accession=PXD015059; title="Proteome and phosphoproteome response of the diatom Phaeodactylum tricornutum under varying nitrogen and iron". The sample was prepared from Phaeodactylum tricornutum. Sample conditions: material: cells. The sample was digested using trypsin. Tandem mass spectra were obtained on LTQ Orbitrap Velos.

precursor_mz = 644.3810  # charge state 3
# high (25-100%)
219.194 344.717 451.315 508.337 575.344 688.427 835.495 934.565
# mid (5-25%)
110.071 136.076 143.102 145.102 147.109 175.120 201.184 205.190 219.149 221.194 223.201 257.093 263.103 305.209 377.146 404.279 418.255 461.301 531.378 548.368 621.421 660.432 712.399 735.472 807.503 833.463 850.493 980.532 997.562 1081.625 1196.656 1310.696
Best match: (itraq8)-VGNLFVFDNLGK(itraq8)
ID confidence: 99%
Modifications: an iTRAQ 8-plex tag on the N-terminus and an iTRAQ 8-plex tag on K12 | Error: +3.8 ppm | Bond coverage: 11 of 11 | Protein: Tr-type G domain-containing protein (PHATRDRAFT_23444, B7GBQ5) | Observed mass: 1930.121 Da | Order not shown by the fragments: none
Fragment annotation: 263.103 (internal-FD), 305.209 (cleaved tag), 377.146 (internal-FDN), 404.279 (b1), 451.315 (y1), 461.301 (b2), 508.337 (y2), 575.344 (b3), 621.421 (y3), 660.432 (a4), 688.427 (b4), 735.472 (y4), 807.503 (a5), 833.463 (y5-NH3), 835.495 (b5), 850.493 (y5), 934.565 (b6), 980.532 (y6-NH3), 997.562 (y6), 1081.625 (b7), 1196.656 (b8), 1310.696 (b9)